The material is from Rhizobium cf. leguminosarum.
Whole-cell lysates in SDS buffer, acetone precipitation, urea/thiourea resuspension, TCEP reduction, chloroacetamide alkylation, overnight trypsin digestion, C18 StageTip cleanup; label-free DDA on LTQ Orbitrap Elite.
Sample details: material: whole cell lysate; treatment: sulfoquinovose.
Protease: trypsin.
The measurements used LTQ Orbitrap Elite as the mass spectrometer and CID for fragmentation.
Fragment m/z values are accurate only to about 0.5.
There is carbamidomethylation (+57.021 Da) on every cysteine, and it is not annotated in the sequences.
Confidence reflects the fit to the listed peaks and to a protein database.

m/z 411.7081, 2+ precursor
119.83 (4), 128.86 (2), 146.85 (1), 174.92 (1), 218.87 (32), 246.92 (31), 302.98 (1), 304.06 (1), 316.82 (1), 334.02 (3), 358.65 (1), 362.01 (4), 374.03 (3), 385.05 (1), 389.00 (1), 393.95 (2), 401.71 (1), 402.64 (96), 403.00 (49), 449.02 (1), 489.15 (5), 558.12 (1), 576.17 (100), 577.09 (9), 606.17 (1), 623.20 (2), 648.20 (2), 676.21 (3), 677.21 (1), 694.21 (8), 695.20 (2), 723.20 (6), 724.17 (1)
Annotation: y3+ at 374.03, y4+ at 489.15, y5+ at 576.17, y6+ at 723.20, y6++ at 362.01, b2+ at 246.92, b3+ at 334.02, b4+ at 449.02, b6+ at 648.20, a2+ at 218.87, parent-H2O++ at 402.64, imm(F) at 119.83, y5+ isotope at 577.09, y6+ isotope at 724.17
Top hit: VFSDAQR - 99%
Elemental formula: C35H55N11O12 | Theoretical neutral mass: 821.4032 Da | Error: -1.8 ppm | Explained intensity: 78% | Bond coverage: 5 of 6 | Order not shown by the fragments: A5-Q6